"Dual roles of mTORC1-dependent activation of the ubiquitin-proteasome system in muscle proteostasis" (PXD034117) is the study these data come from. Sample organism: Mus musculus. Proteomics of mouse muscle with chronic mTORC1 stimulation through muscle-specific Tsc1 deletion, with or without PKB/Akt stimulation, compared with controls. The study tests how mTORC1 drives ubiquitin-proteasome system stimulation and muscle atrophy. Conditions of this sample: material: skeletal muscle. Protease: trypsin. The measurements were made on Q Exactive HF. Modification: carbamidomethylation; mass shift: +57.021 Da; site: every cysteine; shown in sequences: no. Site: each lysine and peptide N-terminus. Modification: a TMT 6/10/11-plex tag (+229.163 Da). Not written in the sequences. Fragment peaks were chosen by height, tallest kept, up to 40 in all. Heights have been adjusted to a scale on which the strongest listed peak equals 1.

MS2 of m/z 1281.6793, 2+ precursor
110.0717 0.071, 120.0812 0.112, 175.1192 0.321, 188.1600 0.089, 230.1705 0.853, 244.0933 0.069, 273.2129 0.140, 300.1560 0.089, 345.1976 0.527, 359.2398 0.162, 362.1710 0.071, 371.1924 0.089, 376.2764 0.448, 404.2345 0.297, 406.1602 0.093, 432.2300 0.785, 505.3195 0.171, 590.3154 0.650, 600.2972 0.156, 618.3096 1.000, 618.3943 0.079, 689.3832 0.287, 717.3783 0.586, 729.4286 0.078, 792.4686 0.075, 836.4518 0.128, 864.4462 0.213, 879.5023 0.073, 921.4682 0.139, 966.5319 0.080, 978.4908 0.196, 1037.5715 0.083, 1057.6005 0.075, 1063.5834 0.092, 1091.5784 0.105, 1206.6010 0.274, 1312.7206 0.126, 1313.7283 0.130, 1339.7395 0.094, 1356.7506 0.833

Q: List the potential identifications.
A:
1. DSWVFGGIDPTTGTAVLQEIAR - 0.99

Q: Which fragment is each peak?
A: 175.12 y1 | 359.24 y3 | 729.43 y6 | 1057.60 y10 | 1356.75 y13 | 345.20 b1 | 432.23 b2 | 618.31 b3 | 717.38 b4 | 864.45 b5 | 921.47 b6 | 978.49 b7 | 1091.58 b8 | 1206.60 b9 | 600.30 b3-H2O | 404.23 a2 | 590.32 a3 | 689.38 a4 | 836.45 a5 | 1063.58 a8 | 300.16 int. PTT | 371.19 int. LQE | 120.08 F immonium | 230.17 intact tag

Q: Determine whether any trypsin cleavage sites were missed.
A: No missed cleavages.

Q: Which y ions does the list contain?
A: y1, y3, y6, y10 and y13.